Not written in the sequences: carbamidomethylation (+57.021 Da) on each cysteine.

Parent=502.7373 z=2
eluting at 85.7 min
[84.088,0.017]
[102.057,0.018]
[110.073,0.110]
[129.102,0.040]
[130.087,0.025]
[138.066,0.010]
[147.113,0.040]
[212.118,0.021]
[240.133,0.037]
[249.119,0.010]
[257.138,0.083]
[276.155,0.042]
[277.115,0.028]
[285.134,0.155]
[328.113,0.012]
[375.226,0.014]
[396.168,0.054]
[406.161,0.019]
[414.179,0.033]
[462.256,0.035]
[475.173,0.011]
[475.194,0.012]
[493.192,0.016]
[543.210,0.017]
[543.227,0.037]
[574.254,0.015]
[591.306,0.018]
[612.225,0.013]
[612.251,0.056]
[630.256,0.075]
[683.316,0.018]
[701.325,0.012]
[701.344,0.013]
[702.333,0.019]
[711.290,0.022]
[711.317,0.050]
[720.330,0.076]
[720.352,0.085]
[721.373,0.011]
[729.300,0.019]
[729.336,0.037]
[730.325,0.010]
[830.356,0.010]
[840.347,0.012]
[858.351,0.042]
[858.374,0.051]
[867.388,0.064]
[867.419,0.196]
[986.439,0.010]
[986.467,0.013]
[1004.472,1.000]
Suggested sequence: HFEESVEK
Match confidence: almost certain
Modifications: none; Theoretical neutral mass: 1003.4611 Da; Matched intensity: 82%; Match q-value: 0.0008; Observed mass: 1003.460 Da; Residues whose order the peaks leave open: none
Peak assignments: 1004.472 is precursor, 867.419 is y7, 285.134 is b2, 110.073 is Imm-H, 257.138 is a2, 720.330 is y6, 630.256 is b5, 612.251 is b5-H2O, 396.168 is b3-H2O, 858.374 is b7, 711.317 is b6-H2O, 276.155 is y2, 147.113 is y1, 129.102 is y1-H2O, 543.227 is b4, 729.336 is b6, 462.256 is y4, 414.179 is b3, 130.087 is y1-NH3, 406.161 is internal FEE, 702.333 is y6-H2O, 102.057 is Imm-E, 591.306 is y5, 493.192 is internal FEES, 375.226 is y3, 840.347 is b7-H2O, 701.325 is a6

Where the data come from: Enzyme used for proteolysis: trypsin.